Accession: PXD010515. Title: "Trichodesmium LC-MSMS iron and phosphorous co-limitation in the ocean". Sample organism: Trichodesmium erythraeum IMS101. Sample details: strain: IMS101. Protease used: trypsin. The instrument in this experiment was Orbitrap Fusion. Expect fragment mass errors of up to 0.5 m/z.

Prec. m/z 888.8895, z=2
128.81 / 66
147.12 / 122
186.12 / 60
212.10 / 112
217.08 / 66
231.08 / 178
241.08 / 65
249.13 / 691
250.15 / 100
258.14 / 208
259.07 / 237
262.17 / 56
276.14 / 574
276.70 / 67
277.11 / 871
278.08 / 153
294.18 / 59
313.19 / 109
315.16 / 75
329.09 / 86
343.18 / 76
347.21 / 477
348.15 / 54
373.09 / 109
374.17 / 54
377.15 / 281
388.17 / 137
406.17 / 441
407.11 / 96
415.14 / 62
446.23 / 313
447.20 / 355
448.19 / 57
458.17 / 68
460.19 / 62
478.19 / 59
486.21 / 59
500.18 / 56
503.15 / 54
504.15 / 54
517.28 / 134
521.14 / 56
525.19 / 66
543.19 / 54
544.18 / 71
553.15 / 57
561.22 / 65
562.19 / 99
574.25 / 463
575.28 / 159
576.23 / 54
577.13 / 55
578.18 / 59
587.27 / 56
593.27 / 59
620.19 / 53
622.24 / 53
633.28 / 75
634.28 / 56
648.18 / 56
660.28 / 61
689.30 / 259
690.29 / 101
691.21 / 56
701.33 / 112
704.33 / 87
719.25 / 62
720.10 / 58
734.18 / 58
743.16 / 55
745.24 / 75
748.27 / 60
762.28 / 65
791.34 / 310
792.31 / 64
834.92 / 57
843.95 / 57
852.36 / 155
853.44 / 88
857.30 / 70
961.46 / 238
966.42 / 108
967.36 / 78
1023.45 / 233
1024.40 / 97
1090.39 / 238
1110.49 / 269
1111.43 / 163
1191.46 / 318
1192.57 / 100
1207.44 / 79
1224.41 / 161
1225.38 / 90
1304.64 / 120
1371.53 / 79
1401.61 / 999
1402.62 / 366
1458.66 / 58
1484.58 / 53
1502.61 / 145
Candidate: FEEFNSGNYDGAVAEK
Certainty: firm
Calculated monoisotopic mass: 1775.7639 Da; Precursor error: +0.3 ppm; Intensity explained: 49%; Bonds covered: 14 of 15; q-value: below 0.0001; Protein: Alpha-1,4 glucan phosphorylase (Tery_3694, Q10YB9); Residues: 263-278; Organism: Trichodesmium erythraeum; Neutral mass: 1775.764 Da; Order not fixed by the main ion series: F1-E2
Interpreted peaks:
- y1, 147.12
- a2, 249.13
- y2-H2O, 258.14
- b2-H2O or y2-NH3, 259.07
- y2, 276.14
- b2, 277.11
- y3-H2O, 329.09
- y3, 347.21
- b3-H2O, 388.17
- b3, 406.17
- b3 13C, 407.11
- y4, 446.23
- y5-NH3, 500.18
- y5, 517.28
- a4, 525.19
- b4, 553.15
- y6, 574.25
- y6 13C, 575.28
- y7, 689.30
- y7 13C, 690.29
- y8, 852.36
- y8 13C, 853.44
- y9, 966.42
- y9 13C, 967.36
- y10, 1023.45
- y10 13C, 1024.40
- y11, 1110.49
- y11 13C, 1111.43
- y12-NH3, 1207.44
- y12, 1224.41
- y12 13C, 1225.38
- y13, 1371.53
- b14-NH3, 1484.58